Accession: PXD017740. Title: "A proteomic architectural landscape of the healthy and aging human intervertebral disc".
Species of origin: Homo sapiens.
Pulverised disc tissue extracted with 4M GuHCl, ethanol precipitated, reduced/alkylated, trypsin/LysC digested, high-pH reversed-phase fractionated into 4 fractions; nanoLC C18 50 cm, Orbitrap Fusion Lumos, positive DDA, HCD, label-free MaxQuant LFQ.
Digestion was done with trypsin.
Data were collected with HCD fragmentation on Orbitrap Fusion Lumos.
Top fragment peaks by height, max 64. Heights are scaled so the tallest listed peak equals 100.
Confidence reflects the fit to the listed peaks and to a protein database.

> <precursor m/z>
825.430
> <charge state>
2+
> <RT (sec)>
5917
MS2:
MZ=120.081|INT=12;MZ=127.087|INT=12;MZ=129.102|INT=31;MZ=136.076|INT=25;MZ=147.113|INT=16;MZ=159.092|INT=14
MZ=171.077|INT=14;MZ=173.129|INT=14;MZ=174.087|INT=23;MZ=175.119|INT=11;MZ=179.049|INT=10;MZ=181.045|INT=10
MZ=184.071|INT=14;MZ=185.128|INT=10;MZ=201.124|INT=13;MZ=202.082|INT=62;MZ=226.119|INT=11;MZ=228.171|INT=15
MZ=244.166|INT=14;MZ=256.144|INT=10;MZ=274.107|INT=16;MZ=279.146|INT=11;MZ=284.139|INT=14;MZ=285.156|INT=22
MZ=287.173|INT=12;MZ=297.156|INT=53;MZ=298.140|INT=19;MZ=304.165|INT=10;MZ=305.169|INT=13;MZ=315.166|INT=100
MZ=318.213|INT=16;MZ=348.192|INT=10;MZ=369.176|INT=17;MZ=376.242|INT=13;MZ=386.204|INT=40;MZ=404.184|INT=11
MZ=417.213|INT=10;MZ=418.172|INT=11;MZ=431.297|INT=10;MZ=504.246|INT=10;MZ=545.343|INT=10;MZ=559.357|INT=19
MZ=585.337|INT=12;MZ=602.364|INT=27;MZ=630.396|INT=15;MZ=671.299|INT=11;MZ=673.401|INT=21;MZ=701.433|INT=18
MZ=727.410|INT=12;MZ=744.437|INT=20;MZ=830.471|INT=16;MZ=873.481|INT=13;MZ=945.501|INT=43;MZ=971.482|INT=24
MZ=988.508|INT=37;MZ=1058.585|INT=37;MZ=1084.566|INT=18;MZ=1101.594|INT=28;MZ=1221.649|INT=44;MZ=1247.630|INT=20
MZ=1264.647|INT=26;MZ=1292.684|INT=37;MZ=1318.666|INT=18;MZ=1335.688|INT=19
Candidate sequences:
- NSIAYLDEAAGNLK(carb)K (90%)
Formula: C71H116N20O25
Monoisotopic mass: 1648.8420 Da
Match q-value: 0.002
Order not shown by the fragments: N1-S2
Peak assignments: 315.166 b3; 202.082 b2; 297.156 b3-H2O; 386.204 b4; 988.508 y9; 129.102 y1-H2O; 1101.594 y10; 602.364 y5; 1264.647 y11; 136.076 imm(Y); 971.482 y9-NH3; 174.087 a2; 285.156 internal-GNL; 673.401 y6; 744.437 y7; 1247.630 y11-NH3; 1335.688 y12; 298.140 b3-NH3; 1318.666 y12-NH3; 1084.566 y10-NH3; 369.176 b4-NH3; 318.213 y2; 147.113 y1; 184.071 b2-H2O; 173.129 internal-SI-CO; 873.481 y8; 201.124 internal-SI; 585.337 y5-NH3; 727.410 y7-NH3; 287.173 a3; 348.192 internal-IAY; 545.343 y4; 185.128 internal-IA; 431.297 y3